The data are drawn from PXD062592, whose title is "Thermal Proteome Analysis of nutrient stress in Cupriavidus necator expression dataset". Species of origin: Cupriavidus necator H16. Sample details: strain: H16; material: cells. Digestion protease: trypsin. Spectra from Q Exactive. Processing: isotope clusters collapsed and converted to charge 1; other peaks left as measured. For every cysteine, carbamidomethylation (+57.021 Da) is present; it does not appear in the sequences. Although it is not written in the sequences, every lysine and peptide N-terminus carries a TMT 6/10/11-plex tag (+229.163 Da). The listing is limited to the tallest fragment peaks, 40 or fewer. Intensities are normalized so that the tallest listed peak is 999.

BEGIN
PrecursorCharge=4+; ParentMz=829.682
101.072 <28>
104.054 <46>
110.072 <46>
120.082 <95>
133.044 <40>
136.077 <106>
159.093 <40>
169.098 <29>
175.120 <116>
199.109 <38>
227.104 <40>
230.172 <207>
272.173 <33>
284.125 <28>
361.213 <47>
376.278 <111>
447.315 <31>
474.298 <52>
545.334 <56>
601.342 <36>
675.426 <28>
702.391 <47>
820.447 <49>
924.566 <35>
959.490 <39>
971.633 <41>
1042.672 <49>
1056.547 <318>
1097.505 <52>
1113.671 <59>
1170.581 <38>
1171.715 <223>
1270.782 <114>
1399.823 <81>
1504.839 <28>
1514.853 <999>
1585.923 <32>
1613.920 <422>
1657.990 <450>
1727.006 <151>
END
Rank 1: AKIEAAEVEDVLMGCANPEGATGANIAR
How sure: confident
Alternative assignments: nothing close
Elemental formula: C134[13C]8H237N37[15N]2O47S2; Theoretical neutral mass: 3314.7005 Da; Explained intensity: 69%; Backbone bonds with an ion: 14 of 27; From protein: Acetyl-CoA C-acyltransferase (H16_A1528, Q0KBG1); Location: 42-69; Measured neutral mass: 3314.699 Da; Order taken from the database: A1-A5, M13-A16, E19-A21, G23-A27
Peak labels: 1514.853 [b10]; 1613.920 [b11]; 1056.547 [y11]; 1171.715 [b7]; 230.172 [whole tag]; 1727.006 [b12]; 175.120 [y1]; 1270.782 [b8]; 1399.823 [b9]; 1042.672 [b6]; 702.391 [y7]; 104.054 [Imm-M]; 971.633 [b5]; 133.044 [Imm-C(cam)]; 227.104 [PE internal]; 959.490 [y10]; 1170.581 [y12]; 199.109 [PE-CO internal]; 601.342 [y6]; 1585.923 [a11]; 284.125 [PEG internal]